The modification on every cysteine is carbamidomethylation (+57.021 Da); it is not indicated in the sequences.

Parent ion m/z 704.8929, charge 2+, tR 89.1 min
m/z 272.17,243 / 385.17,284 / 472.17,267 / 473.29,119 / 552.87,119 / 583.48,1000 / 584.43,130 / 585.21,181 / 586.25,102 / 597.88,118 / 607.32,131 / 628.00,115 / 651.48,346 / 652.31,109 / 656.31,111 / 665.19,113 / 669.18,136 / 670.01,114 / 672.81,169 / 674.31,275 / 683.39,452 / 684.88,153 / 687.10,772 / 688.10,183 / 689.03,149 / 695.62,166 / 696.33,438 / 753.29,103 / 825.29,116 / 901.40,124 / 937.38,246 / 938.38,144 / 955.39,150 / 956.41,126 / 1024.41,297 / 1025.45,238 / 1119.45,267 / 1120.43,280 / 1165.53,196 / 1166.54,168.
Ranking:
1) DQPLGELALSIPR [firm, 99%]
Calculated monoisotopic mass: 1407.7722 Da
Precursor mass error: -0.7 ppm
Share of listed intensity explained: 47%
Bond coverage: 7 of 12
Protein match: Iron-sulfur cluster repair protein YtfE (ytfE, Q8XCH9)
Protein positions: 5-17
Labelled peaks:
  272.17 y2
  385.17 y3
  472.17 y4
  585.21 y5
  656.31 y6
  955.39 y9
  1165.53 y11
  583.48 y11 2+
  753.29 b7
  937.38 b9
  1024.41 b10
  1119.45 b11-H2O
  1120.43 b11-NH3
  695.62 precursor-H2O 2+
  1025.45 b10 M+1
  1166.54 y11 M+1

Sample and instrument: Taxon: Escherichia coli. Protease: trypsin. Precursor fragmentation: CID. The fragment scans are low resolution (about ±0.5 m/z).